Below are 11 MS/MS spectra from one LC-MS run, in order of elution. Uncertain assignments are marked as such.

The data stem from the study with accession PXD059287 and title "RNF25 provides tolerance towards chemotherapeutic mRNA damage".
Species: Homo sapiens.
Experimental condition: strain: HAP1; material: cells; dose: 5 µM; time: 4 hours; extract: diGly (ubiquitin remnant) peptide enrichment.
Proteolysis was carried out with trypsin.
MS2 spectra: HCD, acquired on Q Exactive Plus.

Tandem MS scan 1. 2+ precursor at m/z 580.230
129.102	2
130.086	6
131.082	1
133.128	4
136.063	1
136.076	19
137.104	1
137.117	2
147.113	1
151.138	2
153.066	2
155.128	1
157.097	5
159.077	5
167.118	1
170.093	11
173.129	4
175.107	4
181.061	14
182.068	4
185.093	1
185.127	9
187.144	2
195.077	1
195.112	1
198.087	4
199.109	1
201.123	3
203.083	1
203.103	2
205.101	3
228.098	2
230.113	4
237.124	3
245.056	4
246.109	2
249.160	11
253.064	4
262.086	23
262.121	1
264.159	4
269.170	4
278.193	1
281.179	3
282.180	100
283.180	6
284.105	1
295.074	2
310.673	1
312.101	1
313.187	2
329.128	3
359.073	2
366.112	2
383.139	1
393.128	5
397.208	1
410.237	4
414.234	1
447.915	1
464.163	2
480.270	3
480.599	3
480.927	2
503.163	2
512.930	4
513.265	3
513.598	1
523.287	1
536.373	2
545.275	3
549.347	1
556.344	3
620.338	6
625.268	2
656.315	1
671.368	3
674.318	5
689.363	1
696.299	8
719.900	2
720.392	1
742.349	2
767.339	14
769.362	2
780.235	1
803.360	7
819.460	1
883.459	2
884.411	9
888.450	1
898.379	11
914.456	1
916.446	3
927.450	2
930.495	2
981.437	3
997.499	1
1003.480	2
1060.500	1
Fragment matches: y1 at 185.13; y2 at 282.18; y3 at 397.21; y4 at 625.27; y5 at 696.30; y6 at 767.34; y7 at 898.38; b2 at 262.09; b3 at 393.13; b4 at 464.16; y1-H2O at 167.12; b2-CH4SO at 198.09; b2-NH3 at 245.06; b3-CH4SO at 329.13; internal MA at 203.08
Peptide call: NM[+15.9949]MAAC[+125.0477]DPR[+10.0083]
Probability: 85%

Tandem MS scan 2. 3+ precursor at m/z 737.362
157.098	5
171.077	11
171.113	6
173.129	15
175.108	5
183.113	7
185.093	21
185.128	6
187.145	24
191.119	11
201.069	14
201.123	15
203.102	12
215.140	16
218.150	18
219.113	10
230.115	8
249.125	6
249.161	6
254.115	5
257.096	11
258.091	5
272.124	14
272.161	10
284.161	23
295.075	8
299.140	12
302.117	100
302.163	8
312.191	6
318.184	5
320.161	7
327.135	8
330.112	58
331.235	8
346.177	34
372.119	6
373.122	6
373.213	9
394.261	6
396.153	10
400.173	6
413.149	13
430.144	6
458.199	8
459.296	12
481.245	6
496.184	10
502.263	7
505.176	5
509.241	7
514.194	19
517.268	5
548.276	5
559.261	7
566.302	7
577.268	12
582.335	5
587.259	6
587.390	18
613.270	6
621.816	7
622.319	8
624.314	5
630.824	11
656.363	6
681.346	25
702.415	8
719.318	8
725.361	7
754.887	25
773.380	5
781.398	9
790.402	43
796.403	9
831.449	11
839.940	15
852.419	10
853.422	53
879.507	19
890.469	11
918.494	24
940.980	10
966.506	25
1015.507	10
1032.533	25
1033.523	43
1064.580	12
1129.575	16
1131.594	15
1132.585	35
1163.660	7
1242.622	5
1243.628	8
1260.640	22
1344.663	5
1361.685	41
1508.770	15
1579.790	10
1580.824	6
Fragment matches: y2 at 218.15; y3 at 331.24; y5 at 459.30; y6 at 587.39; y7 at 702.42; y8 at 831.45; y9 at 918.49; y10 at 1033.52; y10++ at 517.27; y11 at 1132.59; y12 at 1260.64; y12++ at 630.82; y13 at 1361.69; y13++ at 681.35; y14 at 1508.77; y14++ at 754.89; y15 at 1579.79; y15++ at 790.40; y16++ at 839.94; y17++ at 890.47; y18++ at 940.98; b2 at 330.11; y2-NH3 at 201.12; y10-H2O at 1015.51; y12-H2O at 1242.62; y12-NH3 at 1243.63; y12-H2O++ at 621.82; y12-NH3++ at 622.32; y13-NH3 at 1344.66; y15-H2O++ at 781.40; b3-H2O at 413.15; b4-H2O at 514.19; b5-H2O at 613.27; a2 at 302.12; internal VA at 171.11; internal TT-CO at 175.11; internal TT-H2O at 185.09; internal AL at 185.13; internal AF-CO at 191.12; internal TT at 203.10; internal AF at 219.11; internal TQ at 230.12; internal FT at 249.13; internal TVA at 272.16; internal VAF at 318.18; internal AFT at 320.16
Peptide call: TC[+125.0477]TTVAFTQVN[+0.9840]SEDKGALAK
Probability: 55%
Alternative assignments: TC[+125.0477]TTVAFTQ[+0.9840]VNSEDKGALAK [35%]

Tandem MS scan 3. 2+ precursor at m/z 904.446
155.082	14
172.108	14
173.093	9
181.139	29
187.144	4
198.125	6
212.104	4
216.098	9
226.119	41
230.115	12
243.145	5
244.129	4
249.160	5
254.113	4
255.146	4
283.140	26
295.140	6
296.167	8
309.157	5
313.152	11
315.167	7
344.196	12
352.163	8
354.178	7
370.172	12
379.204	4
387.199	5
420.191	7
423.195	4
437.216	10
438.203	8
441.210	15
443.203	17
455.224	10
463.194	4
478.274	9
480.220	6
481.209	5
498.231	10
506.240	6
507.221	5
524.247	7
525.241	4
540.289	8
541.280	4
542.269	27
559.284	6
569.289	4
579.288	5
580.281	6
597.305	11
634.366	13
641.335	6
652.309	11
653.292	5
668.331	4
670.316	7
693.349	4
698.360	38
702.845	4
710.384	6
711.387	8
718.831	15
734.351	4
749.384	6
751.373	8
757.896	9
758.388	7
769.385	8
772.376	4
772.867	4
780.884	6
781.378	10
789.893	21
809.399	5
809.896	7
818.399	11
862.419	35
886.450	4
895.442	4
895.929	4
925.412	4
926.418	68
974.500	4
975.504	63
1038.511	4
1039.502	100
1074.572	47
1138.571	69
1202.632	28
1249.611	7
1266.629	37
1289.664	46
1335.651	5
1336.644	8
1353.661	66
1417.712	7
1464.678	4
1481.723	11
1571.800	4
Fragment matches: y1 at 181.14; y2 at 296.17; y3 at 443.20; y4 at 542.27; y5 at 641.34; y6 at 698.36; y7 at 926.42; y8 at 1039.50; y9 at 1138.57; y11 at 1353.66; y12 at 1481.72; y13++ at 789.89; y14++ at 818.40; b2 at 173.09; b3 at 230.12; b5 at 455.22; b7 at 670.32; b8 at 769.39; y3-CH4SO at 379.20; y4-CH4SO at 478.27; y6-CH4SO at 634.37; y7-CH4SO at 862.42; y8-CH4SO at 975.50; y9-CH4SO at 1074.57; y10-CH4SO at 1202.63; y11-CH4SO at 1289.66; y11-H2O at 1335.65; y11-NH3 at 1336.64; y11-H2O++ at 668.33; y13-CH4SO++ at 757.90; y13-H2O++ at 780.88; y13-NH3++ at 781.38; y14-CH4SO at 1571.80; y14-H2O++ at 809.40; y14-NH3++ at 809.90; b2-H2O at 155.08; b3-H2O at 212.10; b4-H2O at 309.16; b5-H2O at 437.22; b5-NH3 at 438.20; b6-H2O at 524.25; b7-H2O at 652.31; b7-NH3 at 653.29; b8-H2O at 751.37; precursor-H2O++ at 895.44; precursor-NH3++ at 895.93; internal PQ-CO at 198.13; internal QS at 216.10; internal PQ at 226.12; internal GPQ at 283.14; internal PQS-H2O at 295.14; internal PQS at 313.15; internal SQV at 315.17; internal AGPQ at 354.18; internal GPQS at 370.17; internal PQSQ at 441.21
Peptide call: TAGPQSQVLC[+125.0477]GVVM[+15.9949]DR[+6.0201]
Probability: 90%

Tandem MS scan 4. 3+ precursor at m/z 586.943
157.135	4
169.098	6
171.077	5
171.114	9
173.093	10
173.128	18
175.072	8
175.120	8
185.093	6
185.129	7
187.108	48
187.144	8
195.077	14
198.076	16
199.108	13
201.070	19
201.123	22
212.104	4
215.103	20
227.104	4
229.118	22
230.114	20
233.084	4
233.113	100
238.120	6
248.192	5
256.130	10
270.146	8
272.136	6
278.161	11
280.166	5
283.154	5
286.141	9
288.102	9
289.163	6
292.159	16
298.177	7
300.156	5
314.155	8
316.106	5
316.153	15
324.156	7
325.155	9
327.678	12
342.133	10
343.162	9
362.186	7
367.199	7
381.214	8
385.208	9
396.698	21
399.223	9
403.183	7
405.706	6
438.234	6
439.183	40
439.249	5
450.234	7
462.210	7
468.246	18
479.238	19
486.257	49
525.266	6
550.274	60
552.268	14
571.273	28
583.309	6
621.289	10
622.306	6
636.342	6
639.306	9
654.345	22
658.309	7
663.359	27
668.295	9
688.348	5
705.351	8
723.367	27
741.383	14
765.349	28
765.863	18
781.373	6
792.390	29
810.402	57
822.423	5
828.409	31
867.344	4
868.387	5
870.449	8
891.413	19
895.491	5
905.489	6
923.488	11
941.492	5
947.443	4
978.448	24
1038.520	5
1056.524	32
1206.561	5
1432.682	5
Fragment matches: y1 at 175.12; y2 at 289.16; y3 at 479.24; y4 at 550.27; y5 at 663.36; y6 at 891.41; y7 at 978.45; y9 at 1206.56; y12++ at 765.35; b2 at 230.11; b6 at 668.30; b7 at 781.37; y2-NH3 at 272.14; y3-NH3 at 462.21; b2-H2O at 212.10
Peptide call: TQPPEDISC[+125.0477]IAW[+3.9949]NR
Probability: 40%

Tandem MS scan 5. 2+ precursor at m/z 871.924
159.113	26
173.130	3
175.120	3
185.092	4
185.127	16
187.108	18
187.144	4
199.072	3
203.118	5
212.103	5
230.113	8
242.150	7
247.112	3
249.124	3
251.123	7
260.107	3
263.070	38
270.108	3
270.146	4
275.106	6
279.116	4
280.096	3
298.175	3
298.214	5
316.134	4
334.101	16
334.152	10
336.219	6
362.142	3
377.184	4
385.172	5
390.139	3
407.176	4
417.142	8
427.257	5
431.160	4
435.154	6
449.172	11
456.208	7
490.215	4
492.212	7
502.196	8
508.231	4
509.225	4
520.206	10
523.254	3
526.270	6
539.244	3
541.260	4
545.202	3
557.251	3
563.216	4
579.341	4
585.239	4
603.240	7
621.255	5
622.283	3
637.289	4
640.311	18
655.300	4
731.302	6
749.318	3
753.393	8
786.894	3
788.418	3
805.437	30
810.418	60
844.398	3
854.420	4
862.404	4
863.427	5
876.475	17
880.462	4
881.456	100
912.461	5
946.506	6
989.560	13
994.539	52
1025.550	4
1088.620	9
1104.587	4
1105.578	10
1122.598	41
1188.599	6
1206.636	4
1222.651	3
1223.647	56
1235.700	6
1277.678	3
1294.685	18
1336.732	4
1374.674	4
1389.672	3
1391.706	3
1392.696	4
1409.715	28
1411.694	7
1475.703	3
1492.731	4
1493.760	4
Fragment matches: y1 at 185.13; y2 at 298.21; y3 at 526.27; y4 at 640.31; y5 at 753.39; y6 at 810.42; y7 at 881.46; y8 at 994.54; y9 at 1122.60; y10 at 1223.65; y11 at 1294.69; y12 at 1409.72; b2 at 187.11; b4 at 449.17; b5 at 520.21; b6 at 621.26; b7 at 749.32; b8 at 862.40; y9-NH3 at 1105.58; y12-H2O at 1391.71; y12-NH3 at 1392.70; b3-CH4SO at 270.15; b3-H2O at 316.13; b4-CH4SO at 385.17; b4-H2O at 431.16; b5-CH4SO at 456.21; b5-H2O at 502.20; b6-H2O at 603.24; b7-H2O at 731.30; a2 at 159.11; a5 at 492.21; internal TQ-H2O at 212.10; internal TQ at 230.11; internal QI at 242.15; internal VM[+15.9949] at 247.11; internal M[+15.9949]D at 263.07; internal M[+15.9949]DAT at 435.15
Peptide call: SVM[+15.9949]DATQIAGLNC[+125.0477]LR[+10.0083]
Probability: 90%

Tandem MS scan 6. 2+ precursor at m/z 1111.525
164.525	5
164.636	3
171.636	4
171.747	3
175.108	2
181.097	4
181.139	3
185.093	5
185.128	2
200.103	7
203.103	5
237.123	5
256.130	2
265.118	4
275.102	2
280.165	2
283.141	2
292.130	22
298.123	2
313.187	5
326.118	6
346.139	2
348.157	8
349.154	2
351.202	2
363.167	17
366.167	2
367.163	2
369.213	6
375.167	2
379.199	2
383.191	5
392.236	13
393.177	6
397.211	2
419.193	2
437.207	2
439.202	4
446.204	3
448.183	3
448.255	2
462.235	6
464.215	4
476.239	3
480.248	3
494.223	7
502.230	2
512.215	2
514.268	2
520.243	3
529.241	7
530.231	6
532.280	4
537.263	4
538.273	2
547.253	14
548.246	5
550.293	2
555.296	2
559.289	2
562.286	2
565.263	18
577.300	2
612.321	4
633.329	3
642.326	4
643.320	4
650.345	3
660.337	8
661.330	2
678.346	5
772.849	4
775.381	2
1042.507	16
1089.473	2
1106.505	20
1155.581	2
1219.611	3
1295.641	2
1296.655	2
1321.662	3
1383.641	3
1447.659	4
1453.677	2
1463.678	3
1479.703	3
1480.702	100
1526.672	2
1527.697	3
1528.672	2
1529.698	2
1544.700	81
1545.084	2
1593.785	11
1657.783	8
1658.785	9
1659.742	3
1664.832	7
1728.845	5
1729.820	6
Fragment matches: y1 at 181.14; y3 at 392.24; y4 at 555.30; y5 at 612.32; y6 at 775.38; y9 at 1106.51; y12 at 1544.70; y12++ at 772.85; y13 at 1657.78; y14 at 1728.85; b2 at 203.10; b3 at 366.17; b4 at 494.22; b5 at 565.26; b6 at 678.35; b12 at 1447.66; y4-NH3 at 538.27; y9-CH4SO at 1042.51; y9-NH3 at 1089.47; y11-CH4SO at 1383.64; y12-CH4SO at 1480.70; y12-H2O at 1526.67; y13-CH4SO at 1593.79; y14-CH4SO at 1664.83; b2-H2O at 185.09; b3-H2O at 348.16; b5-H2O at 547.25; b6-H2O at 660.34; b6-NH3 at 661.33; a2 at 175.11; internal QAL at 313.19; internal YQA at 363.17; internal YPN at 375.17; internal TYQ at 393.18; internal LPC[+125.0477] at 439.20; internal TYQA at 464.22; y13 iso1 at 1658.79
Peptide call: TTYQALPC[+125.0477]LPSM[+15.9949]YGYPNR[+6.0201]
Probability: 90%

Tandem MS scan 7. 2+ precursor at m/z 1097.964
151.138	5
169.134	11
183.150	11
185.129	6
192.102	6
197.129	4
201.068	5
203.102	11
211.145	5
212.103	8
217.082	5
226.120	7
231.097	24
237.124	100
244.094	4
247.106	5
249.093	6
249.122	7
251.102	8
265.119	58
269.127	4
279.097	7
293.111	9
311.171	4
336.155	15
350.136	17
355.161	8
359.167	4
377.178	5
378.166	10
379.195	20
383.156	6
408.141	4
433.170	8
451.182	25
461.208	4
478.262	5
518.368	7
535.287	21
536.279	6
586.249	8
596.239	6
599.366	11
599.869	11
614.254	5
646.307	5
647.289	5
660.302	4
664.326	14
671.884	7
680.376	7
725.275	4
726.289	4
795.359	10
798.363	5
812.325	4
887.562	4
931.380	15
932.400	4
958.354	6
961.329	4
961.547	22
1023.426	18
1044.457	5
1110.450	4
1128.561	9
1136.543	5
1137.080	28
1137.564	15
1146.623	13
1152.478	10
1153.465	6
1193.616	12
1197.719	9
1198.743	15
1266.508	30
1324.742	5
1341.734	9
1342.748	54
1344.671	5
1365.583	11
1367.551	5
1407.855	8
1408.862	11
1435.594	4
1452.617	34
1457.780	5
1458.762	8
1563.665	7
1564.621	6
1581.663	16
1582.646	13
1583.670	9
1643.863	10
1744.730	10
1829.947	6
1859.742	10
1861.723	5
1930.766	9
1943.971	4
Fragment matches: y1 at 151.14; y2 at 379.20; y3 at 478.26; y4 at 535.29; y5 at 664.33; y6 at 795.36; y7 at 1023.43; y8 at 1152.48; y9 at 1266.51; y10 at 1365.58; y11 at 1452.62; y12 at 1581.66; y13 at 1744.73; y14 at 1859.74; y15 at 1930.77; b2 at 265.12; b3 at 336.16; b4 at 451.18; b5 at 614.25; y5-H2O at 646.31; y5-NH3 at 647.29; y11-NH3 at 1435.59; y12-H2O at 1563.67; y12-NH3 at 1564.62; b2-H2O at 247.11; b4-H2O at 433.17; b5-H2O at 596.24; b6-H2O at 725.28; b7-H2O at 812.33; a2 at 237.12; a5 at 586.25; internal ES at 217.08; internal NE at 244.09; internal DY-CO at 251.10; internal DY at 279.10; internal YAD at 350.14; internal DYE at 408.14
Peptide call: TYADYESVNEC[+125.0477]MEGVC[+125.0477]K[+4.0251]
Probability: 90%

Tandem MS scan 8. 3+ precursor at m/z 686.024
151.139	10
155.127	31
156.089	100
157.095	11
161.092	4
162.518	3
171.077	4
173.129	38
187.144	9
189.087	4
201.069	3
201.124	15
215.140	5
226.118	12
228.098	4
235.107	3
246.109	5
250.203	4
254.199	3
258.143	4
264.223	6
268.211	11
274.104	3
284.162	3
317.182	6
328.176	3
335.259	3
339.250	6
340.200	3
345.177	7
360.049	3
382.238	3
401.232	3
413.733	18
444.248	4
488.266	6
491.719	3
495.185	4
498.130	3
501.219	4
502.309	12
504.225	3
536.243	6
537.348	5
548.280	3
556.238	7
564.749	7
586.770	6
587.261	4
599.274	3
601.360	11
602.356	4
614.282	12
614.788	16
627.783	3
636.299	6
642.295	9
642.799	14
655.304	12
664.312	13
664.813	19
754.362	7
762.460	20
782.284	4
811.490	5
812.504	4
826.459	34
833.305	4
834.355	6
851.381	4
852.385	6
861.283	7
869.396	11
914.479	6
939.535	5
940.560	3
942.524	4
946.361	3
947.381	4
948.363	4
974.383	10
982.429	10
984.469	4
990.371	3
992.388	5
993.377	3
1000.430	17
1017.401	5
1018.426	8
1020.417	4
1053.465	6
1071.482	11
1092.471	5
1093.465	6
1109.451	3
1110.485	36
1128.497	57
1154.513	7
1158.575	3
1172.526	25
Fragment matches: y1 at 155.13; y2 at 254.20; y3 at 401.23; y4 at 488.27; y7 at 826.46; y7++ at 413.73; y8 at 939.54; b2 at 189.09; b3 at 246.11; b4 at 345.18; b5 at 444.25; y5-CH4SO at 537.35; y7-CH4SO at 762.46; b2-H2O at 171.08; b3-H2O at 228.10; b10-H2O at 1000.43; a2 at 161.09; a4 at 317.18
Peptide call: TSGVVTSC[+125.0477]TGVLPQLSM[+15.9949]VK[+8.0142]
Probability: 90%

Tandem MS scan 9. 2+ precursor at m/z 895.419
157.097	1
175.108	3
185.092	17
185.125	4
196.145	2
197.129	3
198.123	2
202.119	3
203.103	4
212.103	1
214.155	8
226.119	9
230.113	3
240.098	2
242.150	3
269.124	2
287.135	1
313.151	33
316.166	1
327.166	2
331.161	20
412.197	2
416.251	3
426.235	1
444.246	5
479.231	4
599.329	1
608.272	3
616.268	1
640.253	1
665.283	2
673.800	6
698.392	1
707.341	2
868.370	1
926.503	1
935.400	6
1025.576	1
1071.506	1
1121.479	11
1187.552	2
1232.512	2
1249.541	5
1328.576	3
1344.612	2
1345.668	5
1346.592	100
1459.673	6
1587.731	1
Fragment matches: y1 at 185.13; y2 at 316.17; y3 at 479.23; y4 at 608.27; y5 at 707.34; y6 at 935.40; y7 at 1121.48; y8 at 1249.54; y9 at 1346.59; y9++ at 673.80; y10 at 1459.67; y11 at 1587.73; b2 at 203.10; b3 at 331.16; b4 at 444.25; y8-NH3 at 1232.51; y8-H2O++ at 616.27; y9-H2O at 1328.58; y9-NH3++ at 665.28; b2-H2O at 185.09; b3-H2O at 313.15; b4-H2O at 426.24; a2 at 175.11; a4 at 416.25; internal PQ-CO at 198.12; internal TQ-CO at 202.12; internal TQ-H2O at 212.10; internal QI-CO at 214.16; internal PQ at 226.12; internal TQ at 230.11; internal QI at 242.15; internal PQW at 412.20; internal PQWC[+125.0477] at 640.25; internal PQWC[+125.0477]VE at 868.37
Peptide call: TTQIPQWC[+125.0477]VEYMR[+10.0083]
Probability: 90%

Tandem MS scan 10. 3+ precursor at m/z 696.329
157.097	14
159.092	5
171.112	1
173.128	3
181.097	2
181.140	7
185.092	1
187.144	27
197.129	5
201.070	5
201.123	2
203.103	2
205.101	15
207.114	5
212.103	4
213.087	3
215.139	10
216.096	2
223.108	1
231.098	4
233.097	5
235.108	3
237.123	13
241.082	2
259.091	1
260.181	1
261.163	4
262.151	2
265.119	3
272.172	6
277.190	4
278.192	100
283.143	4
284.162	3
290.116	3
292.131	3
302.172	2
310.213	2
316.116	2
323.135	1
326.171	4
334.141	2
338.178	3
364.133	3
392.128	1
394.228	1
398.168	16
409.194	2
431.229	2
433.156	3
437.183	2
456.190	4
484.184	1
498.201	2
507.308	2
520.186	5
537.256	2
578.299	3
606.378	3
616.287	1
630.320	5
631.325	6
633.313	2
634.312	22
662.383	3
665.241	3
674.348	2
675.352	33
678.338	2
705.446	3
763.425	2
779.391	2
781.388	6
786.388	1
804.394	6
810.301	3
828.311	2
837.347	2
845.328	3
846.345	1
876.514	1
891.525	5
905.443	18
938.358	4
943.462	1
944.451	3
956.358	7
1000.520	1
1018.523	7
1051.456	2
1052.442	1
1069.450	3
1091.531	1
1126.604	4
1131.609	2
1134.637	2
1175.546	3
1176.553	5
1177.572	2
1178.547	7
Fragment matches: y1 at 181.14; y2 at 278.19; y5 at 578.30; y6 at 675.35; y6++ at 338.18; y7 at 804.39; y8 at 905.44; y9 at 1018.52; y10 at 1131.61; b2 at 233.10; b3 at 290.12; b4 at 437.18; b5 at 665.24; b6 at 828.31; b7 at 956.36; b8 at 1069.45; y2-H2O at 260.18; y2-NH3 at 261.16; y7-H2O at 786.39; y9-H2O at 1000.52; b6-H2O at 810.30; b7-H2O at 938.36; a2 at 205.10; internal DP-CO at 185.09; internal LT-CO at 187.14; internal LT-H2O at 197.13; internal TE-CO at 203.10; internal PN at 212.10; internal DP at 213.09; internal LT at 215.14; internal TE at 231.10; internal YQ at 292.13; internal C[+125.0477]Y-CO at 364.13; internal C[+125.0477]Y at 392.13; internal PNAD at 398.17; internal GFC[+125.0477] at 433.16; internal C[+125.0477]YQ at 520.19
Peptide call: TMGFC[+125.0477]YQILTEPNADPR[+6.0201]
Probability: 90%

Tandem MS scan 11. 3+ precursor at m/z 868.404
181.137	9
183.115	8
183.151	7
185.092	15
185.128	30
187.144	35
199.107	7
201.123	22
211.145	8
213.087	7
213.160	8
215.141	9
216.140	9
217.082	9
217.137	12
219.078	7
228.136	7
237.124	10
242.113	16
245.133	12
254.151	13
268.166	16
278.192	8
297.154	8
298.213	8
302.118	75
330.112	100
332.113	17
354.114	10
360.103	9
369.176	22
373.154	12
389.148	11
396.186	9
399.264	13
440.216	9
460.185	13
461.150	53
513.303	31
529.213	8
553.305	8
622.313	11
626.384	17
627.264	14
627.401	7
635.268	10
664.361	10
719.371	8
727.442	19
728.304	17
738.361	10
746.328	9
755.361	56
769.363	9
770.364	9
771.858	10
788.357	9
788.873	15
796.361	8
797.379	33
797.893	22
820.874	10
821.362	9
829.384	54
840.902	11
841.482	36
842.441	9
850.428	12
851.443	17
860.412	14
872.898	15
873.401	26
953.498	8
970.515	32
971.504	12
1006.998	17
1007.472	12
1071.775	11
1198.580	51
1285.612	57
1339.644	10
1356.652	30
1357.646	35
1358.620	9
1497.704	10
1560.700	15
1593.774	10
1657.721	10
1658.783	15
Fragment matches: y1 at 185.13; y2 at 298.21; y3 at 399.26; y4 at 513.30; y5 at 626.38; y6 at 727.44; y7 at 841.48; y8 at 970.52; y9 at 1198.58; y10 at 1285.61; y11 at 1356.65; y13 at 1560.70; y14++ at 829.38; y15++ at 872.90; b2 at 330.11; b3 at 461.15; b6 at 746.33; y8-NH3 at 953.50; y11-NH3 at 1339.64; y13-H2O++ at 771.86; y14-NH3++ at 820.87; y15-CH4SO++ at 840.90; b5-H2O at 627.26; b6-H2O at 728.30; a2 at 302.12; internal IS-H2O at 183.12; internal SP at 185.09; internal TI-CO at 187.14; internal IS at 201.12; internal TI at 215.14; internal MI-CO at 217.14; internal LN at 228.14; internal SPG at 242.11; internal MI at 245.13; internal C[+125.0477]M-CO at 332.11; internal C[+125.0477]M at 360.10; internal PGM[+15.9949]A at 373.15; internal SPGM[+15.9949] at 389.15; internal PGM[+15.9949]AS at 460.19; y15++ iso1 at 873.40; y11 iso1 at 1357.65
Peptide call: TC[+125.0477]MIATISPGM[+15.9949]ASC[+125.0477]ENTLNTLR[+10.0083]
Probability: 85%